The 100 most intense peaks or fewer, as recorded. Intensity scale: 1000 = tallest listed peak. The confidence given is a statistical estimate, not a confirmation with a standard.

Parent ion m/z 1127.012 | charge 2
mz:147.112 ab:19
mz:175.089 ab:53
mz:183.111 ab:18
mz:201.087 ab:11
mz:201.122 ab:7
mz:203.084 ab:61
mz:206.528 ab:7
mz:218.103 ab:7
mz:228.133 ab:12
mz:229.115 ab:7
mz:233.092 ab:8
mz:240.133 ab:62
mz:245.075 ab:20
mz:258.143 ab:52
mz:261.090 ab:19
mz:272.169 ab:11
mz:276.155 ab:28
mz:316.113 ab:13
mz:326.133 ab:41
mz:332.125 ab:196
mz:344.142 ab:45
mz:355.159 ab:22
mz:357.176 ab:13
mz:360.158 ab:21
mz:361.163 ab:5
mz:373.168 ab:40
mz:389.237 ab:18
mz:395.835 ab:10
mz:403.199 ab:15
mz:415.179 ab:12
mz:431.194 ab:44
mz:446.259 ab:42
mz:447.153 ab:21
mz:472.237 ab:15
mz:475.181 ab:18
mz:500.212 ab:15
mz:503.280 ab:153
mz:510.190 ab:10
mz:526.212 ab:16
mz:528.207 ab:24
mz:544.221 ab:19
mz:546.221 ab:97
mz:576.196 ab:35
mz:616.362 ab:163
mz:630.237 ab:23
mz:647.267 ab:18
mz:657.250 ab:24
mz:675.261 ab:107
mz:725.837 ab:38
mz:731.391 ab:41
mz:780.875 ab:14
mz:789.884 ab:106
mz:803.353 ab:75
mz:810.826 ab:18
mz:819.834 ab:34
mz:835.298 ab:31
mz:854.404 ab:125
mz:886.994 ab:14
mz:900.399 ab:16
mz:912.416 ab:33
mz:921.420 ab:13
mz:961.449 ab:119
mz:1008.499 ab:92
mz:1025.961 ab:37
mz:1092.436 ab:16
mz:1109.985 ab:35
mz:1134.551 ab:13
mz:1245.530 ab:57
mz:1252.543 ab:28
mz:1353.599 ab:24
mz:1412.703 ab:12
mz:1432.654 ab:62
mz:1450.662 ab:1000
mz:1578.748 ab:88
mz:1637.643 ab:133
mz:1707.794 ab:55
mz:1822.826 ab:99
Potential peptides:
- AMEVDEKPTEDYNDIGGLEK: confident, 99%
Elemental formula: C95H149N23O38S
Calculated mass: 2252.0155 Da
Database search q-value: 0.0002
Precursor neutral mass: 2252.009 Da
Stretches of unproven order: A1-M2, T9-D11, Y12-N13
Fragment matches:
- y13, 1450.662
- b3, 332.125
- y6, 616.362
- y5, 503.280
- b14, 1637.643
- y15++, 854.404
- y17++, 961.449
- b6, 675.261
- y14++, 789.884
- y16, 1822.826
- b5, 546.221
- y9, 1008.499
- y14, 1578.748
- b7, 803.353
- y13-H2O, 1432.654
- b2, 203.084
- b11, 1245.530
- y15, 1707.794
- a2, 175.089
- y2-H2O, 258.143
- internal-EVD, 344.142
- b4, 431.194
- y4, 446.259
- internal-EVD-H2O, 326.133
- y7, 731.391
- internal-DEK, 373.168
- y13++, 725.837
- y18++, 1025.961
- y2, 276.155
- b6-H2O, 657.250
- y12, 1353.599
- b5-H2O, 528.207
- internal-DEK-H2O, 355.159
- internal-MEV, 360.158
- internal-DE, 245.075
- y1, 147.112
- internal-ME, 261.090
- y3, 389.237
- internal-MEVD, 475.181
- a6, 647.267
- b14-NH3++, 810.826
- b8, 900.399
- a4, 403.199
- internal-VDEK, 472.237
- y14-H2O++, 780.875
- internal-GGLE, 357.176
- internal-IGG, 228.133
- internal-ME-CO, 233.092
- internal-EV, 229.115
- internal-EV-CO, 201.122
- internal-MEV M+1, 361.163

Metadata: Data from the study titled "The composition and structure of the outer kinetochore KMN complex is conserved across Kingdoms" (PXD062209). The biological material was derived from Arabidopsis thaliana. Experimental condition: material: cell suspension culture; extract: GSrhino affinity purification, on-bead digest. The peptides result from digestion with trypsin. Tandem mass spectra were obtained on Q Exactive.